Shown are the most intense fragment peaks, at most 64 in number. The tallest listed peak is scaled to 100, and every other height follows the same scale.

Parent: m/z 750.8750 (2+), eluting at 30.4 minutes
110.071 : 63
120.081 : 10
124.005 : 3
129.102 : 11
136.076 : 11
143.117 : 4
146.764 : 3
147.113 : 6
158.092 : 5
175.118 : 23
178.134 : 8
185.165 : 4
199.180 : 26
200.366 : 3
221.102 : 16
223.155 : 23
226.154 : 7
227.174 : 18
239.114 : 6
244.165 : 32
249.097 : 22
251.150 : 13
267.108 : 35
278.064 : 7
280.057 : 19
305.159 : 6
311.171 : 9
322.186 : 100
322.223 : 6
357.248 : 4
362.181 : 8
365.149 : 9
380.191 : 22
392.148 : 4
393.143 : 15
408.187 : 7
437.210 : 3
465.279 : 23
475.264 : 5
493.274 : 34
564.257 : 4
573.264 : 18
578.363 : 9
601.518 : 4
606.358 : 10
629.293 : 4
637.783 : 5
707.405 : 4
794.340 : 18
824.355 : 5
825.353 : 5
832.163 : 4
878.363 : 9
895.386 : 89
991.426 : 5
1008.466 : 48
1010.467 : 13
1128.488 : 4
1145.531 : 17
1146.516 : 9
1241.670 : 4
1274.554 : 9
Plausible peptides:
#1 LLEHITNNEDFR | 99%
PTMs: none; Formula: C65H101N19O22; Calculated mass: 1499.7369 Da; Mass error: -0.9 ppm; Cleavages seen: 8 of 11; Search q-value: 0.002; Measured neutral mass: 1499.735 Da; Termini: one end was not made by the enzyme; Order taken from the database: N7-E9
Assigned peaks:
110.071 → immonium H
120.081 → immonium F
158.092 → y1-NH3
175.118 → y1
199.180 → a2
223.155 → int. HI-CO
227.174 → b2
239.114 → int. EH-CO
249.097 → int. EH-H2O
251.150 → int. HI
267.108 → int. EH
305.159 → y2-NH3
322.186 → y2
362.181 → int. LEH-H2O
380.191 → int. LEH
437.210 → y3
465.279 → a4
475.264 → b4-H2O
493.274 → b4
564.257 → y9-H2O++
573.264 → y9++
578.363 → a5
606.358 → b5
637.783 → y10++
707.405 → b6
794.340 → y6
878.363 → y7-NH3
895.386 → y7
1008.466 → y8
1145.531 → y9

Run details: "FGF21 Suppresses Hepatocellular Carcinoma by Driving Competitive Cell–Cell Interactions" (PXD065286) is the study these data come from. Species: Canis lupus familiaris. Experimental condition: strain: MDCK; material: cells; genotype: FLAG-tagged ASK1 stable expression with tetracycline-inducible Scrib shRNA; extract: biotin switch, anti-FLAG immunoprecipitation of ASK1, trypsin digest. The proteins had been digested by trypsin. MS used: Q Exactive.